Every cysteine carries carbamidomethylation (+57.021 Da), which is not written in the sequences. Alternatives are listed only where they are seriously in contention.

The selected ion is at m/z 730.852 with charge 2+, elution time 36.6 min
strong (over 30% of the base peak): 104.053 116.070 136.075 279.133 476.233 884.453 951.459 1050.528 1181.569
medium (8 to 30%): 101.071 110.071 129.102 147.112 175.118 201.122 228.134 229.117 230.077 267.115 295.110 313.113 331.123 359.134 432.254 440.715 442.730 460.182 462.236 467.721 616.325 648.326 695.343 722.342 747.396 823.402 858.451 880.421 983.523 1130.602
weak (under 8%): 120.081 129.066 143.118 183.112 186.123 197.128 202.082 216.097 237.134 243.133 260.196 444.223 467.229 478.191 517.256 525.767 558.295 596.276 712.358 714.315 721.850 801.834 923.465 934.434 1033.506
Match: NDTFVHVTDLSGR, probability 0.90
Specificity: one end was not made by the enzyme
Order not shown by the fragments: N1-D2, T8-D9, L10-G12
Annotation: 884.453 = y8, 648.326 = y6, 747.396 = y7, 442.730 = y8++, 313.113 = b3-H2O, 432.254 = y4, 331.123 = b3, 983.523 = y9, 460.182 = b4-H2O, 110.071 = immonium H, 230.077 = b2, 722.342 = precursor-NH3++, 616.325 = y11++, 175.118 = y1, 714.315 = b6, 478.191 = b4, 120.081 = immonium F, 202.082 = a2, 721.850 = precursor-H2O++

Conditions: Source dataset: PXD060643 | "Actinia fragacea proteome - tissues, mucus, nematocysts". Taxon: Actinia fragacea. Experimental condition: extract: SDT buffer protein extract, trypsin digest. The digesting enzyme was trypsin. MS instrument: Q Exactive HF | fragmentation: HCD.